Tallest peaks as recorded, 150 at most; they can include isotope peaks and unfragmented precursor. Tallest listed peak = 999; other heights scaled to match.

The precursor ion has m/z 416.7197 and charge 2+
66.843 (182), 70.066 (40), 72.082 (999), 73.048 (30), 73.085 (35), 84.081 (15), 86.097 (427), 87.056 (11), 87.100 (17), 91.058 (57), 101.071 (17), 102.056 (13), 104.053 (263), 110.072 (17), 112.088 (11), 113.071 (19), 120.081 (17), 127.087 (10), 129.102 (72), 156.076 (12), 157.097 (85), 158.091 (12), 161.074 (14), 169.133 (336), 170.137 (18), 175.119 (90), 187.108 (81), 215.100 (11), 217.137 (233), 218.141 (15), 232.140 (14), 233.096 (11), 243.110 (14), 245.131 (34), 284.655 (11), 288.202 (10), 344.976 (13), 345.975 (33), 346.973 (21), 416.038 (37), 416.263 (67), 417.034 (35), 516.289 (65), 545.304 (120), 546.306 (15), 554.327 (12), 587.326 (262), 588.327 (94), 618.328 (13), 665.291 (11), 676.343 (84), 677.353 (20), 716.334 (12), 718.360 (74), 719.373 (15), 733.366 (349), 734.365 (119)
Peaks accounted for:
y1	175.119
y2	288.202
y4	545.304
y5	676.343
y6	733.366
b2	157.097
y1-NH3	158.091
y6-NH3	716.334
a2	129.102
immonium V	72.082
immonium L/I	86.097
immonium Q	101.071
immonium E	102.056
immonium M	104.053
immonium R-NH3	112.088
immonium V isotope	73.085
immonium L/I isotope	87.100
y4 isotope	546.306
y6 isotope	734.365
Putative IDs:
1. VGMEQLR - secure, 99%
Mods: none
Calculated mass: 831.4273 Da
Mass error: -2.9 ppm
Bond coverage: 5 of 6
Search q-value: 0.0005
Protein match: Ferritin superfamily protein (CCNA_00592, A0A0H3C532)
Protein's organism: Caulobacter vibrioides
Order taken from the database: E4-Q5

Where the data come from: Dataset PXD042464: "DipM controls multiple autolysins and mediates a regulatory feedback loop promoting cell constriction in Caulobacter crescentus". Sample: Caulobacter vibrioides. Experimental condition: strain: NA1000 derivative; material: cells; extract: anti-FLAG co-immunoprecipitation after formaldehyde crosslinking. Protease: trypsin. Instrument and fragmentation method: Q Exactive Plus, HCD.